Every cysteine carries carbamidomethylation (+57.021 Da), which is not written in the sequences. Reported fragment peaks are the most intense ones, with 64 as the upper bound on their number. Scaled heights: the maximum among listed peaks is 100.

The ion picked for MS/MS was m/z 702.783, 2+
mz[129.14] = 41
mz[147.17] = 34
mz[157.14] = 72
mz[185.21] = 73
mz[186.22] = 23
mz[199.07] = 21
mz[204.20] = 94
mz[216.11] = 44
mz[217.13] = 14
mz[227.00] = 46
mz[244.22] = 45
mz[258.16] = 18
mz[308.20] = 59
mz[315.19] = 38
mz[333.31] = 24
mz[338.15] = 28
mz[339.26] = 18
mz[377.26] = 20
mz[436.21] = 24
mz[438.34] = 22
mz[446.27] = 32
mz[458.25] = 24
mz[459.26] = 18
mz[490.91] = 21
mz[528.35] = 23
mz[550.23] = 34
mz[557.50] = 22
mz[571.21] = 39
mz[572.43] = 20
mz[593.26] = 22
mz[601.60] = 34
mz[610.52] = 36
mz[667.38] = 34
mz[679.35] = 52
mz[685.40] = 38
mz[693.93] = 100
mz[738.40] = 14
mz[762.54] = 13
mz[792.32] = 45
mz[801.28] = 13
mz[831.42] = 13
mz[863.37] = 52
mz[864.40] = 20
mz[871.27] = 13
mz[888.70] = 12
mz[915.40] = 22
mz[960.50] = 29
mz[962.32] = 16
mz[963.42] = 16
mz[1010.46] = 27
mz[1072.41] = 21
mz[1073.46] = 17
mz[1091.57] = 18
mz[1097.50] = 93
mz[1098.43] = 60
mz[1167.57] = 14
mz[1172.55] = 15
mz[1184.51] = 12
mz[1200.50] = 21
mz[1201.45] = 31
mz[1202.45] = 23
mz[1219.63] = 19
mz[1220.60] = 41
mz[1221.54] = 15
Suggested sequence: CM[Oxidation]SFALENCEK (confidence 99%)
Mods: oxidation on M2
Monoisotopic mass: 1403.5520 Da
Matched intensity: 33%
Bonds covered: 8 of 10
Residues the ladder does not order: C1-M2, C9-E10
Fragment matches:
693.93 precursor-H2O(2+)
1097.50 y9
1098.43 y9 iso1
308.20 b2
679.35 y5
863.37 y7
792.32 y6
129.14 y1-H2O
550.23 y4
147.17 y1
1010.46 y8
436.21 y3
864.40 y7 iso1
258.16 y2-H2O

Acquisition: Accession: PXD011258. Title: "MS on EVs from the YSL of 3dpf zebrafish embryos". The biological source of the sample is Danio rerio. Recorded for this sample: material: extracellular vesicles. Proteolytic enzyme: trypsin. These are HCD spectra acquired on LTQ Orbitrap. Low-resolution MS/MS; allow 0.5 m/z on fragment masses.